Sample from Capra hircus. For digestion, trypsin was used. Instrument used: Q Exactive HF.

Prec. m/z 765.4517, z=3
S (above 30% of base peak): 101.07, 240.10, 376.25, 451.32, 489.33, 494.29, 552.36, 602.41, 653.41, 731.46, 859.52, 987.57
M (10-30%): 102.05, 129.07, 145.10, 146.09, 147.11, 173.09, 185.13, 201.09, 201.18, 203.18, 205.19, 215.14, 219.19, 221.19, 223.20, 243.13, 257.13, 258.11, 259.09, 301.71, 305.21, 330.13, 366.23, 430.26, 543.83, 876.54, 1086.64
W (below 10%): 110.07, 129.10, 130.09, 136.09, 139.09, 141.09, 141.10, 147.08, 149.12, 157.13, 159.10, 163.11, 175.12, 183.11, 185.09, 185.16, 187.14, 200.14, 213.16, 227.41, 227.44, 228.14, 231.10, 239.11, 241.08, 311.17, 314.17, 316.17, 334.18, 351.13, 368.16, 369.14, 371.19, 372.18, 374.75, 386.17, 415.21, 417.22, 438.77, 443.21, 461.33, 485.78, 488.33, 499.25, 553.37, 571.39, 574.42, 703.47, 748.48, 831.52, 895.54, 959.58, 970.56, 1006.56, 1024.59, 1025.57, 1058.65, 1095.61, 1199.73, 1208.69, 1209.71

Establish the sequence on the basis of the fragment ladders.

With m/z 765.4517 and charge 3+, the precursor has a neutral mass of 2293.333 Da.

Reading from the C-terminal end, the y series starts at water plus a proton (19.018):
y1 451.32: +432.30 = K(+304.21)
y2 552.36: +101.04 = T
y3 653.41: +101.05 = T
y5 895.54: +242.13 = a mass that would fit E + L/I
y6 1024.59: +129.05 = E
y7 1095.61: +71.02 = A
y8 1208.69: +113.08 = L/I
What is left from the last y ion to MH+: 1085.65 = residues not identified by this step

The b-ion series, read from the N-terminus, with a start of 1.007 (one proton):
b1 376.25: +375.24 = A with the terminal +304.21
b2 489.33: +113.08 = L/I
b3 602.41: +113.08 = L/I
b4 731.46: +129.05 = E
b5 859.52: +128.06 = Q
b6 987.57: +128.05 = Q
b7 1086.64: +99.07 = V
b8 1199.73: +113.09 = L/I

These steps get as far as [+304.2054]-ALLEQQVLAE{242.13}TTK[+304.2054], leaving the gaps open. L = Leu or Ile.

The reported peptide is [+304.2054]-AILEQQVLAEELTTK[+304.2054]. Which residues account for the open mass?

Gap 242.13 -> EL (242.127)
Calculated mass 2293.335 Da; observed 2293.333 Da.

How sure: high, 99%
Fragment assignments: 451.32 y_1 | 552.36 y_2 | 653.41 y_3 | 895.54 y_5 | 1024.59 y_6 | 1095.61 y_7 | 1208.69 y_8 | 376.25 b_1 | 489.33 b_2 | 602.41 b_3 | 731.46 b_4 | 859.52 b_5 | 987.57 b_6 | 1086.64 b_7 | 1199.73 b_8 | 748.48 y_4-H2O | 374.75 y_4-H2O^2+ | 1006.56 y_6-H2O | 970.56 b_6-NH3 | 461.33 a_2 | 574.42 a_3 | 831.52 a_5 | 959.58 a_6 | 1058.65 a_7 | 157.13 internal-LA-CO | 173.09 internal-AE-CO | 185.13 internal-LA | 185.16 internal-VL-CO | 187.14 internal-LT-CO | 201.09 internal-AE | 213.16 internal-VL | 215.14 internal-LT | 231.10 internal-EE-CO | 240.10 internal-EQ-H2O | 241.08 internal-EE-H2O | 243.13 internal-LE | 257.13 internal-QQ | 258.11 internal-EQ | 259.09 internal-EE | 314.17 internal-LAE | 330.13 internal-AEE | 368.16 internal-EQQ-H2O | 371.19 internal-LEQ | 386.17 internal-EQQ | 443.21 internal-LAEE | 499.25 internal-LEQQ | 101.07 imm. Q | 102.05 imm. E | 305.21 cleaved tag